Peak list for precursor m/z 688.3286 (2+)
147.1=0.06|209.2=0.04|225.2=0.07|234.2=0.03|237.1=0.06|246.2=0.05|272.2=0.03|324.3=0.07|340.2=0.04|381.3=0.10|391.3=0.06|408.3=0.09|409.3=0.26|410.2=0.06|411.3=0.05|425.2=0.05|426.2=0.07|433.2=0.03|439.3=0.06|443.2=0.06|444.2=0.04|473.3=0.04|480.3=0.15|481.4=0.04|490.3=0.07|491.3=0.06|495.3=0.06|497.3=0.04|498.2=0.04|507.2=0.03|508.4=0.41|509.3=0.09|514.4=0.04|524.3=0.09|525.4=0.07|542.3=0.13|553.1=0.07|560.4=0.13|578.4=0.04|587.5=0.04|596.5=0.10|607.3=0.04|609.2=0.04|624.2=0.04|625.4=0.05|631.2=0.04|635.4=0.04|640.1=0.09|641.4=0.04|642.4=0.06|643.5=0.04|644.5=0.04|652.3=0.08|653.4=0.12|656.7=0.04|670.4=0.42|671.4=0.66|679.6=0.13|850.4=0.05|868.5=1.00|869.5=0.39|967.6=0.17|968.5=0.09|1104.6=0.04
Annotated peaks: y1 (147.1), y2 (234.2), b3 (272.2), a4 (381.3), y4 (408.3), b4 (409.3), b4 iso1 (410.2), a5 (480.3), b5-H2O (490.3), y5 (495.3), b5 (508.4), b5 iso1 (509.3), y11^2 (596.5), y6-NH3 (625.4), y12^2 (640.1), y6 (642.4), prec-H2O^2 (679.6), y8-H2O (850.4), y8 (868.5), y8 iso1 (869.5), y9 (967.6), b9 (968.5), y10 (1104.6)
Possible peptides: {"PSSHVPEFSSSSK": "99%"}
Modified residues: none
Mass error: +0.8 ppm
Bond coverage: 10 of 12
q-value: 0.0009
Precursor neutral mass: 1374.643 Da

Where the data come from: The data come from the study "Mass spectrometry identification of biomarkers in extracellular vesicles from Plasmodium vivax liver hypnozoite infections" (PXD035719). Sample details: material: plasma extracellular vesicles. Enzyme used for proteolysis: trypsin. MS/MS on Orbitrap Fusion Lumos, fragmentation by HCD. Low-resolution MS/MS; allow 0.5 m/z on fragment masses.